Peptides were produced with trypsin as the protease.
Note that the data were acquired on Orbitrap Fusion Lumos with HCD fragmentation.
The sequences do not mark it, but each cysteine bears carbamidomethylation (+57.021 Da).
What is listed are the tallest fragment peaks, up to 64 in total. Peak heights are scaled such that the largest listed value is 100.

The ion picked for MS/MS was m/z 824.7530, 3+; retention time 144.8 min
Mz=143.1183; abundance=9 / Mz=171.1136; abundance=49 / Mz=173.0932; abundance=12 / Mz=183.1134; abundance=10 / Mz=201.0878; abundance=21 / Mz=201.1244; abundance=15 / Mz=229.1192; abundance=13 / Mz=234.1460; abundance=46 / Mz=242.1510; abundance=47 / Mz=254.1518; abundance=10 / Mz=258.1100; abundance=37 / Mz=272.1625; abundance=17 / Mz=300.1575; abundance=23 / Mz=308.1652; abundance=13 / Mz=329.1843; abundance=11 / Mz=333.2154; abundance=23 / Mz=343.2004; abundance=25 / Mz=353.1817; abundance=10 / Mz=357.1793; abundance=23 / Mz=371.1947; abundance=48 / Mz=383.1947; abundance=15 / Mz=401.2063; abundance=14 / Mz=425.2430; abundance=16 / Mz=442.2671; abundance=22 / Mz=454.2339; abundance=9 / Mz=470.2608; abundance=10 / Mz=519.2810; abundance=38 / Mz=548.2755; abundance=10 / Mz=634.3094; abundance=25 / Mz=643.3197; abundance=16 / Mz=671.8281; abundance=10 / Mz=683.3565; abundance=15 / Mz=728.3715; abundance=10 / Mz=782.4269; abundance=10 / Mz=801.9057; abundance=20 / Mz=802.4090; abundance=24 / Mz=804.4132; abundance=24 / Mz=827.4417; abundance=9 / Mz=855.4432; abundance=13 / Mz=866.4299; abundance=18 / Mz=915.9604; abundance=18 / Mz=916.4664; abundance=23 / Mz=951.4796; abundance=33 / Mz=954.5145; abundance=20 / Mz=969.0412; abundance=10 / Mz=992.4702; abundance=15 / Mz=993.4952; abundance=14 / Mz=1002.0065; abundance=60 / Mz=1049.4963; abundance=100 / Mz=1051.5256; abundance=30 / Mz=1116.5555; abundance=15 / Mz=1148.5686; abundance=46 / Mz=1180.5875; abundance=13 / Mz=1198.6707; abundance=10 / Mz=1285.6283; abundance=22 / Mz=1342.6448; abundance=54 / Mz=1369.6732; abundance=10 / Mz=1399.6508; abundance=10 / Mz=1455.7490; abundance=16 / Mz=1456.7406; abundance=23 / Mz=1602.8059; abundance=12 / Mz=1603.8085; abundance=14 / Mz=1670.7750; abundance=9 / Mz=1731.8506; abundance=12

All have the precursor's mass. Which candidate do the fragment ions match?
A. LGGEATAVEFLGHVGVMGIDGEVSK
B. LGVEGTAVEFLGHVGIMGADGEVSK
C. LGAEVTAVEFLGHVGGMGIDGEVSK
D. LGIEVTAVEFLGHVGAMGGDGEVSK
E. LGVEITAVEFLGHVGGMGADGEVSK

C. Matched b and y ions: 7 for A, 5 for B, 24 for C, 5 for D and 5 for E.

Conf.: 0.99
Interpreted peaks: [(234.1460, "y2"), (333.2154, "y3"), (519.2810, "y5"), (634.3094, "y6"), (804.4132, "y8"), (992.4702, "y10"), (1049.4963, "y11"), (1148.5686, "y12"), (1285.6283, "y13"), (643.3197, "y13^2+"), (1342.6448, "y14"), (671.8281, "y14^2+"), (728.3715, "y15^2+"), (1602.8059, "y16"), (801.9057, "y16^2+"), (1731.8506, "y17"), (866.4299, "y17^2+"), (915.9604, "y18^2+"), (951.4796, "y19^2+"), (1002.0065, "y20^2+"), (171.1136, "b2"), (242.1510, "b3"), (371.1947, "b4"), (470.2608, "b5"), (993.4952, "y20-NH3^2+"), (353.1817, "b4-H2O"), (143.1183, "a2"), (343.2004, "a4"), (442.2671, "a5"), (173.0932, "int TA"), (183.1134, "int VT-H2O"), (201.0878, "int AE"), (201.1244, "int VT"), (229.1192, "int EV"), (254.1518, "int VTA-H2O"), (258.1100, "int GAE"), (272.1625, "int VTA"), (300.1575, "int AEV"), (357.1793, "int GAEV"), (401.2063, "int AEVT"), (802.4090, "y16^2+ isotope"), (916.4664, "y18^2+ isotope"), (1603.8085, "y16 isotope")]